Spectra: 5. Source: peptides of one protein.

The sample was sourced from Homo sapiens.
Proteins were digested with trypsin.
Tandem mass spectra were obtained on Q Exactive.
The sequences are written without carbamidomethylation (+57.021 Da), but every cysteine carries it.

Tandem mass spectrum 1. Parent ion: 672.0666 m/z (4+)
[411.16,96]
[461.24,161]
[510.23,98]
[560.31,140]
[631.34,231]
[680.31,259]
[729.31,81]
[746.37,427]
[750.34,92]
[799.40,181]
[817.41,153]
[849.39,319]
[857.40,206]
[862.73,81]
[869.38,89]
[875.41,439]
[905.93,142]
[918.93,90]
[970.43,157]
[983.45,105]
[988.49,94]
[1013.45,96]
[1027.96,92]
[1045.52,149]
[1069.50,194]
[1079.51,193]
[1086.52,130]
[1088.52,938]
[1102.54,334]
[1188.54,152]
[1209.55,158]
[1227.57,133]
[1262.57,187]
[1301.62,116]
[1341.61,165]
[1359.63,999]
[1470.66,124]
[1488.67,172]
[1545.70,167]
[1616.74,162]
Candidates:
1. VTDGHPLEGYKEPCGGLEDAVNEAK (confident, 99%)
Assigned peaks:
[411.16,96] <int TDGH>
[461.24,161] <y4>
[510.23,98] <b5>
[560.31,140] <y5>
[631.34,231] <y6>
[680.31,259] <y13 2+>
[729.31,81] <none>
[746.37,427] <y7>
[750.34,92] <none>
[799.40,181] <none>
[817.41,153] <none>
[849.39,319] <b16 2+>
[857.40,206] <y8-H2O>
[862.73,81] <y24 3+>
[869.38,89] <none>
[875.41,439] <y8>
[905.93,142] <b17 2+>
[918.93,90] <y17 2+>
[970.43,157] <none>
[983.45,105] <y18 2+>
[988.49,94] <y9>
[1013.45,96] <none>
[1027.96,92] <b19 2+>
[1045.52,149] <y10>
[1069.50,194] <b10>
[1079.51,193] <y20-H2O 2+>
[1086.52,130] <none>
[1088.52,938] <y20 2+>
[1102.54,334] <y11>
[1188.54,152] <none>
[1209.55,158] <none>
[1227.57,133] <none>
[1262.57,187] <y12>
[1301.62,116] <none>
[1341.61,165] <y13-H2O>
[1359.63,999] <y13>
[1470.66,124] <y14-H2O>
[1488.67,172] <y14>
[1545.70,167] <none>
[1616.74,162] <none>

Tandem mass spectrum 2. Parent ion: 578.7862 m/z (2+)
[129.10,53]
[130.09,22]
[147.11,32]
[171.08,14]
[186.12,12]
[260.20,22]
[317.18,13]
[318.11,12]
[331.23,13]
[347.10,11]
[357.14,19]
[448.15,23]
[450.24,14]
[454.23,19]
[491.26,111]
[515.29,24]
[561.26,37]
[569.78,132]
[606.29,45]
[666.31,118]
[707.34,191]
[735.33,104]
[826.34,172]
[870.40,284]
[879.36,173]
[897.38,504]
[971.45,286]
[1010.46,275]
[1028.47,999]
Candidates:
1. KGTYTDCAIK (confident, 99%)
Assigned peaks:
[129.10,53] <y1-H2O>
[130.09,22] <y1-NH3>
[147.11,32] <y1>
[171.08,14] <none>
[186.12,12] <b2>
[260.20,22] <y2>
[317.18,13] <none>
[318.11,12] <none>
[331.23,13] <y3>
[347.10,11] <int DCA>
[357.14,19] <none>
[448.15,23] <int TDCA>
[450.24,14] <b4>
[454.23,19] <none>
[491.26,111] <y4>
[515.29,24] <none>
[561.26,37] <none>
[569.78,132] <parent-H2O 2+>
[606.29,45] <y5>
[666.31,118] <b6>
[707.34,191] <y6>
[735.33,104] <none>
[826.34,172] <b7>
[870.40,284] <y7>
[879.36,173] <b8-H2O>
[897.38,504] <b8>
[971.45,286] <y8>
[1010.46,275] <b9>
[1028.47,999] <y9>

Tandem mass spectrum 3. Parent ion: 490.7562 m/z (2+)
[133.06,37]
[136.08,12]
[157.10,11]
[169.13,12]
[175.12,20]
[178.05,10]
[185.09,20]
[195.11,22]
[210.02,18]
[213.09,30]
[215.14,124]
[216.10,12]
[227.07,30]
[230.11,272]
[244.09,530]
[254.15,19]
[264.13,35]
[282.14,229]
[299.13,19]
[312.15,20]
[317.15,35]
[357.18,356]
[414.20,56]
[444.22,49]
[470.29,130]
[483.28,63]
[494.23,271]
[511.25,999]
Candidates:
1. DQLLPPSPN (confident, 99%)
Assigned peaks:
[133.06,37] <y1>
[136.08,12] <none>
[157.10,11] <int PS-CO>
[169.13,12] <none>
[175.12,20] <none>
[178.05,10] <none>
[185.09,20] <int PS>
[195.11,22] <int PP>
[210.02,18] <none>
[213.09,30] <y2-NH3>
[215.14,124] <none>
[216.10,12] <a2>
[227.07,30] <b2-NH3>
[230.11,272] <y2>
[244.09,530] <b2>
[254.15,19] <none>
[264.13,35] <int PPS-H2O>
[282.14,229] <int PPS>
[299.13,19] <y3-H2O>
[312.15,20] <none>
[317.15,35] <y3>
[357.18,356] <b3>
[414.20,56] <y4>
[444.22,49] <none>
[470.29,130] <none>
[483.28,63] <none>
[494.23,271] <y5-NH3>
[511.25,999] <y5>

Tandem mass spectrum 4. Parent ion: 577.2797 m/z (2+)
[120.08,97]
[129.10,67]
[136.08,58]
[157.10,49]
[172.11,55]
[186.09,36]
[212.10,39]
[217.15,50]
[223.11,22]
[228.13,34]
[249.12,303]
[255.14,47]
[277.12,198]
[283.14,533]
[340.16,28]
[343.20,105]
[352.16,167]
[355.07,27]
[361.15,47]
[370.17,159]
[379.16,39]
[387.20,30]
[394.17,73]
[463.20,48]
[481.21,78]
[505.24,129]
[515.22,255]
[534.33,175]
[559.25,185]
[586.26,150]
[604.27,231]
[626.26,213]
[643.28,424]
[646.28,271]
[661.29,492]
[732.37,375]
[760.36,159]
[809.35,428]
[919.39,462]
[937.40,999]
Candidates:
1. FEPGQSYAGVV (confident, 98%)
Assigned peaks:
[120.08,97] <Imm-F>
[129.10,67] <int GV-CO>
[136.08,58] <Imm-Y>
[157.10,49] <int GV>
[172.11,55] <none>
[186.09,36] <none>
[212.10,39] <none>
[217.15,50] <y2>
[223.11,22] <none>
[228.13,34] <int AGV>
[249.12,303] <a2>
[255.14,47] <none>
[277.12,198] <b2>
[283.14,533] <int PGQ>
[340.16,28] <none>
[343.20,105] <none>
[352.16,167] <none>
[355.07,27] <none>
[361.15,47] <int QSY-H2O>
[370.17,159] <int PGQS>
[379.16,39] <int QSY>
[387.20,30] <none>
[394.17,73] <none>
[463.20,48] <none>
[481.21,78] <none>
[505.24,129] <none>
[515.22,255] <none>
[534.33,175] <none>
[559.25,185] <b5>
[586.26,150] <none>
[604.27,231] <int PGQSYA>
[626.26,213] <none>
[643.28,424] <none>
[646.28,271] <b6>
[661.29,492] <none>
[732.37,375] <none>
[760.36,159] <none>
[809.35,428] <b7>
[919.39,462] <b9-H2O>
[937.40,999] <b9>

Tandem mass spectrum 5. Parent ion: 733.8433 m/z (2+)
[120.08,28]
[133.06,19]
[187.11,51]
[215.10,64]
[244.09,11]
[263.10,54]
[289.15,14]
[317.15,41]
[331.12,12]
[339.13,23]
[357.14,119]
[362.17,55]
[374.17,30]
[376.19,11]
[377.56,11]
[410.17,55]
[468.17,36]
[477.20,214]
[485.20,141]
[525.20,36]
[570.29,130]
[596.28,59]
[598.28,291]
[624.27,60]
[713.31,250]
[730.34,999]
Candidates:
1. DVFDFIPGSDQLN (confident, 99%)
Assigned peaks:
[120.08,28] <Imm-F>
[133.06,19] <y1>
[187.11,51] <a2>
[215.10,64] <b2>
[244.09,11] <int DQ>
[263.10,54] <int FD>
[289.15,14] <none>
[317.15,41] <none>
[331.12,12] <int SDQ>
[339.13,23] <none>
[357.14,119] <int PGSD>
[362.17,55] <b3>
[374.17,30] <none>
[376.19,11] <int DFI>
[377.56,11] <none>
[410.17,55] <int FDF>
[468.17,36] <none>
[477.20,214] <b4>
[485.20,141] <int PGSDQ>
[525.20,36] <none>
[570.29,130] <none>
[596.28,59] <none>
[598.28,291] <int PGSDQL>
[624.27,60] <b5>
[713.31,250] <y7-NH3>
[730.34,999] <y7>

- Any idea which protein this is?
  Collagen alpha-1(VI) chain (COL6A1, P12109).

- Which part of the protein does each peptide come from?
  KGTYTDCAIK (125-134), VTDGHPLEGYKEPCGGLEDAVNEAK (156-180), FEPGQSYAGVV (653-663), DQLLPPSPN (712-720), DVFDFIPGSDQLN (758-770).

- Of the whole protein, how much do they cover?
  7% coverage, from 68 of 1028 residues.